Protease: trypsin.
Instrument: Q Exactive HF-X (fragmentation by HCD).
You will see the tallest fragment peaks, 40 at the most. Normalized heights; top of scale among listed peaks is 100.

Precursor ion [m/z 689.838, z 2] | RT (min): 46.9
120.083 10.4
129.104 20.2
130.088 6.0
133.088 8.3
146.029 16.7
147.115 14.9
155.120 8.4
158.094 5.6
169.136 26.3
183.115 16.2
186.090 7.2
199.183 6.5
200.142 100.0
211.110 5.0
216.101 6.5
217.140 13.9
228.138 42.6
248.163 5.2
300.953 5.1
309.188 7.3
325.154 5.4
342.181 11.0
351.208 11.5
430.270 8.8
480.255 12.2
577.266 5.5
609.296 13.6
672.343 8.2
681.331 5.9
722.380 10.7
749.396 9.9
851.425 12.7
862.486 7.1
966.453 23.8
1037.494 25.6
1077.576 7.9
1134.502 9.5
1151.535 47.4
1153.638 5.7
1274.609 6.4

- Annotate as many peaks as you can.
  147.12 (y1 +K), 351.21 (y3 +GF), 480.26 (y4 +E), 609.30 (y5 +E), 722.38 (y6 +I), 851.43 (y7 +E), 966.45 (y8 +D), 1037.49 (y9 +A), 1151.54 (y10 +N), 228.14 (b2 +NL), 342.18 (b3 +N), 129.10 (y1-H2O), 130.09 (y1-NH3), 1134.50 (y10-NH3), 211.11 (b2-NH3), 325.15 (b3-NH3), 200.14 (a2), 158.09 (internal-NA-CO), 186.09 (internal-NA), 120.08 (imm(F))

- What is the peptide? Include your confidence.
  NLNADEIEEGFK
Confidence in the match: 0.99

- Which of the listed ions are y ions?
  y1, y3, y4, y5, y6, y7, y8, y9 and y10.

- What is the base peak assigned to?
  The ion a2 accounts for m/z 200.142: the first 2 residues (NL), charge 1+, minus CO.

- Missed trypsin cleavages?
  None were missed.